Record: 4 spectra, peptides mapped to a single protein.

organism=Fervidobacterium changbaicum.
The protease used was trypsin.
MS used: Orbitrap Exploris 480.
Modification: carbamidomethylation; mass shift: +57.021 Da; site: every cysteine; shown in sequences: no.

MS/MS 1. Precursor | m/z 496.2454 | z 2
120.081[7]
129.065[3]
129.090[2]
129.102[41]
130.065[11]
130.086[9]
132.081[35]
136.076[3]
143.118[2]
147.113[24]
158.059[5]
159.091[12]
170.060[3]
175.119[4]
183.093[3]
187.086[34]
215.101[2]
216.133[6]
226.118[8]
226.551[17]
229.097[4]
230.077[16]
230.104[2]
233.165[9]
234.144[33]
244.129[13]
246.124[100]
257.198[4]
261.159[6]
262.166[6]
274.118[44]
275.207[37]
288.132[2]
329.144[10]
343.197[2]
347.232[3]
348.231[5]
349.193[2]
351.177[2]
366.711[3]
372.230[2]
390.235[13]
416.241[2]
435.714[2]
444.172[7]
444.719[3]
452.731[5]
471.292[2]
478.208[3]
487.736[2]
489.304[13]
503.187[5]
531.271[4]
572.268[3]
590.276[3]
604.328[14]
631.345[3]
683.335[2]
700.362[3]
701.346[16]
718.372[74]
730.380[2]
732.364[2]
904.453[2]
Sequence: SWNDVDKK
Assignment confidence: confident, 99%
Marked peaks: y1 (147.113), y2 (275.207), y3 (390.235), y4 (489.304), y5 (604.328), y6 (718.372), y7 (904.453), y7^2 (452.731), b2 (274.118), b4 (503.187), y1-H2O (129.102), y1-NH3 (130.086), y2-H2O (257.198), y4-H2O (471.292), y6-H2O (700.362), y6-NH3 (701.346), y6-NH3^2 (351.177), a2 (246.124), prec-NH3^2 (487.736), int. DV (215.101), int. DK-CO (216.133), int. ND (230.077), int. DK (244.129), int. NDV (329.144), int. VDK (343.197), int. NDVD (444.172), Imm-W (159.091)

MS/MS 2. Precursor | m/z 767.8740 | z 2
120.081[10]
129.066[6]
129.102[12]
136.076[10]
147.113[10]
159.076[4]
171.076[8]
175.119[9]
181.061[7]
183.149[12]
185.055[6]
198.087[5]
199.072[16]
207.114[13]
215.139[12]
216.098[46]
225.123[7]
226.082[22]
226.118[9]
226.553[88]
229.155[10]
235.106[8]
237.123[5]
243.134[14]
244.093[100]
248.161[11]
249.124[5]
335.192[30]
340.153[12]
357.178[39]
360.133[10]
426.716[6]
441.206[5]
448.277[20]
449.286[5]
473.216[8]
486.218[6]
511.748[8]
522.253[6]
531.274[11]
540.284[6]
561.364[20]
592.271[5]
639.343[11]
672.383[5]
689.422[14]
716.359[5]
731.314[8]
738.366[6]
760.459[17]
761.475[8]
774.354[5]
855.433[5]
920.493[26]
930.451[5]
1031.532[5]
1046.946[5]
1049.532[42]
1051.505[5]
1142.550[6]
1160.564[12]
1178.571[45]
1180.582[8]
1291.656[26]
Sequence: NELEECAQLLSTK
Assignment confidence: confident, 99%
Marked peaks: y1 (147.113), y2 (248.161), y3 (335.192), y4 (448.277), y5 (561.364), y6 (689.422), y7 (760.459), y8 (920.493), y9 (1049.532), y10 (1178.571), y11 (1291.656), b2 (244.093), b3 (357.178), b4 (486.218), y1-H2O (129.102), y9-H2O (1031.532), y10-H2O (1160.564), b2-H2O (226.082), b3-NH3 (340.153), a2 (216.098), int. EL-CO (215.139), int. EL-H2O (225.123), int. EL (243.134), int. CAQ (360.133), int. CAQL (473.216)

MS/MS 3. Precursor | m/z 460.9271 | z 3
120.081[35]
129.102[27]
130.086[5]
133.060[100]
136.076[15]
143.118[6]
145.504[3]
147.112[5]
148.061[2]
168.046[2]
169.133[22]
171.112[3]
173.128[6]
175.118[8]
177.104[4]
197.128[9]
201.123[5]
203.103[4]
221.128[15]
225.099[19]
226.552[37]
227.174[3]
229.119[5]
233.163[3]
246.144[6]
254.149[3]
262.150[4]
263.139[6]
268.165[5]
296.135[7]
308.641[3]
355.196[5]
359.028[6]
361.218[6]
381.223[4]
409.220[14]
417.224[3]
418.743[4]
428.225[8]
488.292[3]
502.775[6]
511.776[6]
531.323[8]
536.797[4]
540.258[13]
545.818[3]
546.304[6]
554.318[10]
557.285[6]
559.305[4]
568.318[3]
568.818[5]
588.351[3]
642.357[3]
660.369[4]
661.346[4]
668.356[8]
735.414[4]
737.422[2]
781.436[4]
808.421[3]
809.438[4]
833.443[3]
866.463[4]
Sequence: HSAIMKPVASLLN
Assignment confidence: confident, 99%
Marked peaks: y1 (133.060), y2 (246.144), b2 (225.099), b3 (296.135), b4 (409.220), b5 (540.258), b6 (668.356), b10^2 (511.776), b11^2 (568.318), y2-NH3 (229.119), b10-H2O^2 (502.775), a4 (381.223), int. PVA (268.165), int. PVAS (355.196), b11^2 M+1 (568.818)

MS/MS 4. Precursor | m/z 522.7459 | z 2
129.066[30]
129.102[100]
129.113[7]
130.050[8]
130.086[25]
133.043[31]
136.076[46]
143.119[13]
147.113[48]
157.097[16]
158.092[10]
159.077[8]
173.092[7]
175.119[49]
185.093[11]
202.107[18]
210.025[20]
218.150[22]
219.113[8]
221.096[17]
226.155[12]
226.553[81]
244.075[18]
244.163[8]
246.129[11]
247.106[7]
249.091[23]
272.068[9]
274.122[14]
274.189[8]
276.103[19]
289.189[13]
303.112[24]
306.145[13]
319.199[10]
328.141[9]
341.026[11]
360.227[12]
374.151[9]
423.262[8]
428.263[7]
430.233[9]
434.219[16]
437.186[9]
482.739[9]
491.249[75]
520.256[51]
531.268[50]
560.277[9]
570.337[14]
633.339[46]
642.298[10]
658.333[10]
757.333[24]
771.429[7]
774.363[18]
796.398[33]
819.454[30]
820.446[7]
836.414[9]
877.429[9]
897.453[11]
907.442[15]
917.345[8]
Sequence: M(ox)TYICAAAK
Assignment confidence: confident, 99%
Marked peaks: y1 (147.113), y2 (218.150), y3 (289.189), y4 (360.227), y5 (520.256), y6 (633.339), y7 (796.398), y8 (897.453), b2 (249.091), y1-H2O (129.102), y1-NH3 (130.086), b2-CH4SO (185.093), a2 (221.096), int. CAA (303.112), int. CAAA (374.151), int. YIC (437.186), Imm-C(cam) (133.043), Imm-Y (136.076)

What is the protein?
Peptidase M55 (CBS1_07985, A0ABX5QTF9).

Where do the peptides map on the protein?
SWNDVDKK (22-29), HSAIMKPVASLLN (184-196), NELEECAQLLSTK (196-208), MTYICAAAK (268-276).

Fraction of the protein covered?
They cover 15% of the protein, 42 of its 279 residues.